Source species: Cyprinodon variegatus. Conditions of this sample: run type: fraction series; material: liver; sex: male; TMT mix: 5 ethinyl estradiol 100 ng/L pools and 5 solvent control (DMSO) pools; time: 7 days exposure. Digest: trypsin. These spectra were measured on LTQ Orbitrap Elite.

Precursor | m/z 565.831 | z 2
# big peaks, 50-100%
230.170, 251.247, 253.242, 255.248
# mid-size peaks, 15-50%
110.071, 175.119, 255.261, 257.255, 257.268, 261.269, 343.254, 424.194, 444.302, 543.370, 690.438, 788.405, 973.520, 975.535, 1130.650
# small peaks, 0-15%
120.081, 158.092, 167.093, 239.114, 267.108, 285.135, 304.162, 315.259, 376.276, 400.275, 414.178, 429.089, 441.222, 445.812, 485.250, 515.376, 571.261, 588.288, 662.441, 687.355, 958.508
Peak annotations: {"y1": 175.119, "y2": 304.162, "y3": 441.222, "y4": 588.288, "y5": 687.355, "y6": 788.405, "b1": 343.254, "b2": 444.302, "b3": 543.370, "b4": 690.438, "y1-NH3": 158.092, "y3-NH3": 424.194, "y4-NH3": 571.261, "a1": 315.259, "a3": 515.376, "a4": 662.441, "prec": 1130.650, "int. FHE": 414.178, "int. TVFH": 485.250, "immonium H": 110.071, "immonium F": 120.081, "whole tag": 230.170}
Interpretation: (+229.16)-ITVFHER [very high, 99%]
Mods: a TMT 6/10/11-plex tag on the N-terminus; Bond coverage: 6 of 6; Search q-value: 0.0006; Species: Cyprinodon variegatus; Neutral mass: 1129.647 Da; Stretches of unproven order: none